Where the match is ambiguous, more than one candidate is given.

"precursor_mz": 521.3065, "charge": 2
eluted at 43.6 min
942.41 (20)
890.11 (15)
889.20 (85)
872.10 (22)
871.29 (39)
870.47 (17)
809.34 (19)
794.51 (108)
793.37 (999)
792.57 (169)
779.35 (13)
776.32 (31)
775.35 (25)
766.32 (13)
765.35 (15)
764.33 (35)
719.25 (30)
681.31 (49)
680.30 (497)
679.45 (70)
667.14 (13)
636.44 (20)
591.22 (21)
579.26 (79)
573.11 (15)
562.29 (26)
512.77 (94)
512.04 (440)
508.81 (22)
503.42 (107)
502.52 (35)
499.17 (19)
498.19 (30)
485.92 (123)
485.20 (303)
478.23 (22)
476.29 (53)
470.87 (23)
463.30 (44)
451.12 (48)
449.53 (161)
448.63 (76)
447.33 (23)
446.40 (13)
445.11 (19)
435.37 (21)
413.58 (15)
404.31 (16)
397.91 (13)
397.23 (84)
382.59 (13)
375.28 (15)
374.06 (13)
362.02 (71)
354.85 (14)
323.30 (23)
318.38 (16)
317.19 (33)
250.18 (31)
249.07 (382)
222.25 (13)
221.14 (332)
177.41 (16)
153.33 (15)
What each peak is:
| m/z | ion |
|---|---|
| 323.30 | y3 |
| 451.12 | y4 |
| 579.26 | y5 |
| 680.30 | y6 |
| 793.37 | y7 |
| 397.23 | y7²⁺ |
| 470.87 | y8²⁺ |
| 249.07 | b2 |
| 362.02 | b3 |
| 463.30 | b4 |
| 591.22 | b5 |
| 719.25 | b6 |
| 889.20 | b8 |
| 562.29 | y5-NH3 |
| 775.35 | y7-H2O |
| 871.29 | b8-H2O |
| 221.14 | a2 |
| 512.04 | precursor-H2O²⁺ |
| 681.31 | y6 13C |
| 794.51 | y7 13C |
| 872.10 | b8-H2O 13C |
| 890.11 | b8 13C |
Putative peptide: TFITQQGIK(+6.02)
P(correct): 99%
Formula: C41[13C]6H78N12O14 | Calculated mass: 1040.5962 Da | Precursor mass error: +2.2 ppm | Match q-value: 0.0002 | Protein: AP-2 complex subunit mu (Ap2m1, P84091) | Protein's organism: Mus musculus | Residues whose order the peaks leave open: G7-I8

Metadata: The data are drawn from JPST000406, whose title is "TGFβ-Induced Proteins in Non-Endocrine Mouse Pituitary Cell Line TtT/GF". The biological material was derived from Mus musculus. Conditions of this sample: strain: TtT/GF; material: cultured cells; silac mix: vehicle (light) and SB431542 TGFβ receptor I inhibitor (heavy); fraction: fraction 19. Enzymatic digestion was performed using trypsin. Acquisition instrument: LTQ Orbitrap. Fragments were measured at unit resolution, so match them within 0.5 m/z.